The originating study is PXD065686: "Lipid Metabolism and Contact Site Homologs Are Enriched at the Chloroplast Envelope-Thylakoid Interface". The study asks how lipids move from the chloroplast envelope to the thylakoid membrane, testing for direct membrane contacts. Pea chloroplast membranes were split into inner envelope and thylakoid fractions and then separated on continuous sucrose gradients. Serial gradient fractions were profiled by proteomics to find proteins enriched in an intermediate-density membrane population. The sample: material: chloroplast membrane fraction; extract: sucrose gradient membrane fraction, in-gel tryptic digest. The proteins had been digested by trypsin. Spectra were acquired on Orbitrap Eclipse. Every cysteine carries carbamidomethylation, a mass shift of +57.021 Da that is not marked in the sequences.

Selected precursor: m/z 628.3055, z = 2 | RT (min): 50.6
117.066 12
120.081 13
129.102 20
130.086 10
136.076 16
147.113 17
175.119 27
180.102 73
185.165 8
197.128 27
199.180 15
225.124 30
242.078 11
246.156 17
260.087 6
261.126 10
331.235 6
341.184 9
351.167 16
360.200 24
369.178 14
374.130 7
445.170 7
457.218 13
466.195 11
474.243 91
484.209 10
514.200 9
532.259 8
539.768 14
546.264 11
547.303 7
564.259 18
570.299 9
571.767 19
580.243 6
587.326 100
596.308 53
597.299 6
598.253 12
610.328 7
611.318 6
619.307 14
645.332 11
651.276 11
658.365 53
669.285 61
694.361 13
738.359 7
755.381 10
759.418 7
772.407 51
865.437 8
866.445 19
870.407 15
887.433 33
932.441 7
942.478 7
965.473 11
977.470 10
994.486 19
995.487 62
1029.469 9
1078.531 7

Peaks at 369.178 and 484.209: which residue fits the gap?
Gap of 115.031 observed, consistent with residue mass 115.027 for aspartate (D).

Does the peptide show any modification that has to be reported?
Yes, the peptide bears cyclisation to pyroglutamate on the N-terminus.

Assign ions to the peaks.
175.119 = y1; 246.156 = y2; 360.200 = y3; 474.243 = y4; 587.326 = y5; 658.365 = y6; 772.407 = y7; 887.433 = y8; 225.124 = b2; 369.178 = b4; 484.209 = b5; 598.253 = b6; 669.285 = b7; 457.218 = y4-NH3; 570.299 = y5-NH3; 755.381 = y7-NH3; 870.407 = y8-NH3; 351.167 = b4-H2O; 466.195 = b5-H2O; 580.243 = b6-H2O; 651.276 = b7-H2O; 197.128 = a2; 341.184 = a4; 619.307 = p-H2O^2; 242.078 = GSD-H2O internal; 260.087 = GSD internal; 374.130 = GSDN internal

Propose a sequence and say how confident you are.
- [Gln->pyro-Glu]-QLGSDNALNNAR, 99%

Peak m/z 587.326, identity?
The m/z 587.326 peak is y5, meaning the last 5 residues (LNNAR), charge 1+.

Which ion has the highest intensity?
m/z 587.326 represents y5, namely the last 5 residues (LNNAR), charge 1+.